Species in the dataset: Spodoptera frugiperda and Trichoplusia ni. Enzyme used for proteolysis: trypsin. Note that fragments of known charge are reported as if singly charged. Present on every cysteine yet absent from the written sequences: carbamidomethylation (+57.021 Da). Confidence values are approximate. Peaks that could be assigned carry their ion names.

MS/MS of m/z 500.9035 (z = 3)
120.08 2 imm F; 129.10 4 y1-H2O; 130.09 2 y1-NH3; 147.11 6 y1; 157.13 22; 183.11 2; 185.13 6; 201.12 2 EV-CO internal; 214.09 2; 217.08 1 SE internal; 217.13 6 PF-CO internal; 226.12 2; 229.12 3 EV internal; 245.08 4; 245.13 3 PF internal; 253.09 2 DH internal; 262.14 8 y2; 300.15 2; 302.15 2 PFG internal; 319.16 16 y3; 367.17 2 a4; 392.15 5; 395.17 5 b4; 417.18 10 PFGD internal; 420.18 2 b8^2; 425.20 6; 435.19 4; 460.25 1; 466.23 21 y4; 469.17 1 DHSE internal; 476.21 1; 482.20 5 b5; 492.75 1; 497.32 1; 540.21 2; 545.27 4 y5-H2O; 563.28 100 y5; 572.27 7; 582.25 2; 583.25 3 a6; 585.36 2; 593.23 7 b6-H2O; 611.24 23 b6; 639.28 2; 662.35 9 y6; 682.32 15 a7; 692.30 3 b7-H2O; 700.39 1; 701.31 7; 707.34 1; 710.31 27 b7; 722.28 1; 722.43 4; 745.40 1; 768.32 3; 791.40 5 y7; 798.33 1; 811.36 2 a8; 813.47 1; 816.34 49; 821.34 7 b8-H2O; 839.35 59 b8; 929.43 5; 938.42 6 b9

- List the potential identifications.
  AADHSEVEVPFGDK
Match probability: 99%

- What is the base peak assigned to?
  m/z 563.28 is due to y5, that is, the last 5 residues (PFGDK), charge 1+.

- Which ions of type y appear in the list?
  y1, y2, y3, y4, y5, y6 and y7.

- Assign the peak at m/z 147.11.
  You are looking at y1 at m/z 147.11, which corresponds to the last residue (K), charge 1+.

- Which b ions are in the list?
  b4, b5, b6, b7, b8 and b9.